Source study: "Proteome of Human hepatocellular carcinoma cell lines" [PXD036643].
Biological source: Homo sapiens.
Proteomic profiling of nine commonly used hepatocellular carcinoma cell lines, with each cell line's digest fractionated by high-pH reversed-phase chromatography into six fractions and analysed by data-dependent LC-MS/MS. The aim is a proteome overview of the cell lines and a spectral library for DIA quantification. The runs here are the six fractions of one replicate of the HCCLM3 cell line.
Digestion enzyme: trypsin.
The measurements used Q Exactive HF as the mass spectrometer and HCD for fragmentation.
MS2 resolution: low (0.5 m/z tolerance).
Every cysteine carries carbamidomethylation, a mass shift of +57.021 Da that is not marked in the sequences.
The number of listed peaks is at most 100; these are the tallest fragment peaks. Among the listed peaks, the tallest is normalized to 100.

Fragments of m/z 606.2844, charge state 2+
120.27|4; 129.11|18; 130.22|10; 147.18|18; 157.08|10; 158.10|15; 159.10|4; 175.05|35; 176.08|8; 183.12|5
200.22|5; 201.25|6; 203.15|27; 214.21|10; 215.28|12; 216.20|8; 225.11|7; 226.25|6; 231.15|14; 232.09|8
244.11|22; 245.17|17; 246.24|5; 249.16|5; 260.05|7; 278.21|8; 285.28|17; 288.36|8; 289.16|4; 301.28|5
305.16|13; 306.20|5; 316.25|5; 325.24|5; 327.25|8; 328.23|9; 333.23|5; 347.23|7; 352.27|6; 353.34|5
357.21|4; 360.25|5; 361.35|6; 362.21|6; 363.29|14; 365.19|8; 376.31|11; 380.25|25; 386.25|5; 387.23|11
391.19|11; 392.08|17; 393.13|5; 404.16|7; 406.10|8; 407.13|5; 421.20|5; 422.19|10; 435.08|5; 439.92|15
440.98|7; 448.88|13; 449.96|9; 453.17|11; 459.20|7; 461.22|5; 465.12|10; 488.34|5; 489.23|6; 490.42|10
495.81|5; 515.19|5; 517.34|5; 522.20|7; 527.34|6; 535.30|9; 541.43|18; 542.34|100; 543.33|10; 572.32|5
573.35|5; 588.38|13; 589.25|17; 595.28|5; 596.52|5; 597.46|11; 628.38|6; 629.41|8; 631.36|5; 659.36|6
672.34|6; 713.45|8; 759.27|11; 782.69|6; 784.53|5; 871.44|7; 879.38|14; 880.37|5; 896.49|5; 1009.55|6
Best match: EWHSHLGSMK (confidence 99%)
PTMs: none | Cleavages seen: 8 of 9 | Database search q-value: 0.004 | Protein match: Carboxypeptidase D (CPD, O75976) | Precursor neutral mass: 1210.554 Da
Interpreted peaks: {"y1-H2O": 129.11, "y1": 147.18, "y2": 278.21, "b2": 316.25, "y3-H2O": 347.23, "y3": 365.19, "y7^2+": 380.25, "y4-H2O": 404.16, "y4": 422.19, "b3-H2O": 435.08, "y8^2+": 448.88, "b3": 453.17, "y5-H2O": 517.34, "b4-H2O": 522.20, "y5": 535.30, "precursor-H2O^2+": 597.46, "b5-H2O": 659.36, "y6": 672.34, "y7": 759.27, "y8-NH3": 879.38, "y8-NH3 M+1": 880.37, "y8": 896.49}